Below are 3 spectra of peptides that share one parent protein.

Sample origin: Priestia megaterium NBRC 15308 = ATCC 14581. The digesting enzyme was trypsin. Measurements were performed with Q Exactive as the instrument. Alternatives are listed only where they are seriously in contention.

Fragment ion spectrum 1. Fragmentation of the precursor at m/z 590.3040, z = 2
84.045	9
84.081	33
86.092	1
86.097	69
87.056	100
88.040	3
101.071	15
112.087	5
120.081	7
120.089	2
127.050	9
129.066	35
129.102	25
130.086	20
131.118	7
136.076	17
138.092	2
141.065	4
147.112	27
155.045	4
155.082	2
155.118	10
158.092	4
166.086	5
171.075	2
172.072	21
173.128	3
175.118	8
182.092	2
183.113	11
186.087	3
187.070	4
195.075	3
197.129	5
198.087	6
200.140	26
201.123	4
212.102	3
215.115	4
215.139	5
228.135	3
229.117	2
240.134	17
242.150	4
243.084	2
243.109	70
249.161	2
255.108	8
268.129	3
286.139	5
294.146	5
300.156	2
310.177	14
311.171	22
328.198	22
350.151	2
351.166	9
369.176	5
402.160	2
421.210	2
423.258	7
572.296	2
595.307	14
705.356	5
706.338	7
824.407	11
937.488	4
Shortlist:
  AGNITQGDLYK - secure
Annotated peaks:
87.056  N immonium
243.109  b(3)
86.097  L/I immonium
129.066  b(2)
84.081  K-NH3 immonium
147.112  y(1)
200.140  int NI-CO
129.102  y(1)-H2O
172.072  int GN
130.086  y(1)-NH3
136.076  Y immonium
101.071  a(2)
595.307  y(5)
310.177  y(2)
824.407  y(7)
84.045  Q-NH3 immonium
423.258  y(3)
706.338  y(6)-NH3
705.356  y(6)-H2O
215.139  int IT
286.139  int GDL
197.129  int IT-H2O
201.123  int DL-CO
158.092  int QG-CO
937.488  y(8)
215.115  a(3)
228.135  int NI
186.087  int QG
88.040  D immonium
402.160  int TQGD
229.117  int DL

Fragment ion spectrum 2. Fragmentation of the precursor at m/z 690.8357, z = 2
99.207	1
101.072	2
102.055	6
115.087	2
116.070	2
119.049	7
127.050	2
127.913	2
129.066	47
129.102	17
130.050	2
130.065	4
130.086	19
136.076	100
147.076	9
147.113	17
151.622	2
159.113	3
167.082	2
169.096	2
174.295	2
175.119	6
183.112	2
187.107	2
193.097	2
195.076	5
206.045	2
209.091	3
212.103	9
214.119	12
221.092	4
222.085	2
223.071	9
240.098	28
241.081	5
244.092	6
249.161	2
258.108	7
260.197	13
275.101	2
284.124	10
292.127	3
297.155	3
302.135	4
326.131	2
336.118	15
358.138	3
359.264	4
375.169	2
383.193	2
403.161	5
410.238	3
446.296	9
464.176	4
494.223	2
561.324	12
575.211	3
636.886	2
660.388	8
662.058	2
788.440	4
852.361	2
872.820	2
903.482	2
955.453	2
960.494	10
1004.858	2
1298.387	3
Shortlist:
  EQYGDQVDSVIK - secure
Annotated peaks:
136.076  Y immonium
240.098  b(2)-H2O
130.086  y(1)-NH3
129.102  y(1)-H2O
147.113  y(1)
336.118  int YGD
260.197  y(2)
561.324  y(5)
960.494  y(9)
284.124  int VDS-H2O
446.296  y(4)
660.388  y(6)
258.108  b(2)
102.055  a(1)
244.092  int DQ
241.081  b(2)-NH3
403.161  b(3)-H2O
302.135  int VDS
221.092  int YG
359.264  y(3)
464.176  int QYGD
788.440  y(7)
575.211  b(5)-H2O
292.127  int QY
159.113  int SV-CO
169.096  int SV-H2O
903.482  y(8)
101.072  Q immonium
193.097  int YG-CO
187.107  int SV

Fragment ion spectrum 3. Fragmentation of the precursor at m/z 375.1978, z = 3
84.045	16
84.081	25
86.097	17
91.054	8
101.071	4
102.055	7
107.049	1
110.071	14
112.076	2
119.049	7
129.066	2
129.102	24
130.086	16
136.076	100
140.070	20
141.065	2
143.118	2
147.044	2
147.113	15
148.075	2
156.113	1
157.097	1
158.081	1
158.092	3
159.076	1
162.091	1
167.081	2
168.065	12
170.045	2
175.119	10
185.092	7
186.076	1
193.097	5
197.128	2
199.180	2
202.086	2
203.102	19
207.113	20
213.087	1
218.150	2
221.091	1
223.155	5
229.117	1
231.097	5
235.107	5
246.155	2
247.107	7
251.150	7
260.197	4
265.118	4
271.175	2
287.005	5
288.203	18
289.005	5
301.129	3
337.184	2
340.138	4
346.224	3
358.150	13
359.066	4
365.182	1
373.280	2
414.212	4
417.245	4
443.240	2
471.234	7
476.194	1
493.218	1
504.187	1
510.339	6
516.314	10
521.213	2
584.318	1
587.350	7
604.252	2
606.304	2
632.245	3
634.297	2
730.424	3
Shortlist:
  TEYGYHIIK - secure
Annotated peaks:
136.076  Y immonium
84.081  K-NH3 immonium
129.102  y(1)-H2O
203.102  a(2)
86.097  L/I immonium
130.086  y(1)-NH3
84.045  E-H2O immonium
147.113  y(1)
110.071  H immonium
358.150  int GYH
471.234  int GYHI
102.055  E immonium
510.339  y(4)
231.097  b(2)
414.212  int YHI
260.197  y(2)
730.424  y(6)
521.213  int YGYH
373.280  y(3)
213.087  b(2)-H2O

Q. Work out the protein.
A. Foldase protein PrsA (prsA1, A0A0B6AK23).

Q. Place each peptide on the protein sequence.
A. AGNITQGDLYK (41-51), EQYGDQVDSVIK (95-106), TEYGYHIIK (228-236).

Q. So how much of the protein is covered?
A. Coverage: 32 of 307 residues, 10%.